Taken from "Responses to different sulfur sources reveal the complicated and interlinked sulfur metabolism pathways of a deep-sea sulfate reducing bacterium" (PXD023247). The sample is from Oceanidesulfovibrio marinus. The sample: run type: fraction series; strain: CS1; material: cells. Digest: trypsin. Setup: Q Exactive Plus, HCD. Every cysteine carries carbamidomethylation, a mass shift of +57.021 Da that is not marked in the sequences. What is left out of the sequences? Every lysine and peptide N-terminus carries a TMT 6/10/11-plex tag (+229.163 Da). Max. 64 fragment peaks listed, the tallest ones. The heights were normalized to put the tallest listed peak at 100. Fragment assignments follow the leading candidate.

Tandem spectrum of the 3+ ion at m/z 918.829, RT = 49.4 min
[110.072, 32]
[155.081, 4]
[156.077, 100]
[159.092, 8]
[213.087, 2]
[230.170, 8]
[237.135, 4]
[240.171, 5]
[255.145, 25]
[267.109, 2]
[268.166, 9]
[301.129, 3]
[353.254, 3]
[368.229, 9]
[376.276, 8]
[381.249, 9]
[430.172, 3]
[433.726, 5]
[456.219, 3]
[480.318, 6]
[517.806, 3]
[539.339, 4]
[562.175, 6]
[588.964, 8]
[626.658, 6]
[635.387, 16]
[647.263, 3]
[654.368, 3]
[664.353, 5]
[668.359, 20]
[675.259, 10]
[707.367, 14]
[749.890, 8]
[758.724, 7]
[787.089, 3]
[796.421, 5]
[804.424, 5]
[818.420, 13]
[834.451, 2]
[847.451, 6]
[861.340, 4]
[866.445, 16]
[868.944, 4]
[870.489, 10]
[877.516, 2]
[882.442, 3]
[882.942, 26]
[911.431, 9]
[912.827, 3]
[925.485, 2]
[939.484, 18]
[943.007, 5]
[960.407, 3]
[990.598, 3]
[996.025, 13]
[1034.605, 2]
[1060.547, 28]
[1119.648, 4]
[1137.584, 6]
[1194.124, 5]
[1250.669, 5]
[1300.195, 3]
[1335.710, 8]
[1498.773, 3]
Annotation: y1 +H (156.077); y2 +V (255.145); y3 +L (368.229); y6 +PGI (635.387); y8 +LE (877.516); y9 +I (990.598); y10 +E (1119.648); b5 (1034.605); b5(2+) (517.806); b7 +WD (1335.710); b7(2+) (668.359); b8 +Y (1498.773); b8(2+) (749.890); b9(2+) +H (818.420); b10(2+) +E (882.942); b11(2+) +I (939.484); b12(2+) +L (996.025); b13(2+) +E (1060.547); b15(2+) +PG (1137.584); b16(2+) +I (1194.124); b17(2+) +L (1250.669); b18(2+) +V (1300.195); y2-H2O (237.135); precursor-H2O(3+) (912.827); int. PG (155.081); int. HE (267.109); int. PGI (268.166); int. YH (301.129); int. PGIL (381.249); int. YHE (430.172); int. PGILV (480.318); immonium H (110.072); immonium W (159.092); whole tag (230.170)
Sequence: KNFGEWDYHEILEPGILVH
Estimated confidence: secure, 99%
Other possibilities: none found
Modifications: only the fixed ones | Molecular formula: C124[13C]8H194N28[15N]2O34 | Monoisotopic mass: 2753.4583 Da | Intensity explained: 71% | Cleavages seen: 12 of 18 | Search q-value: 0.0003 | Species: Oceanidesulfovibrio marinus | Observed mass: 2753.465 Da | Stretches of unproven order: K1-E5, W6-D7, P14-G15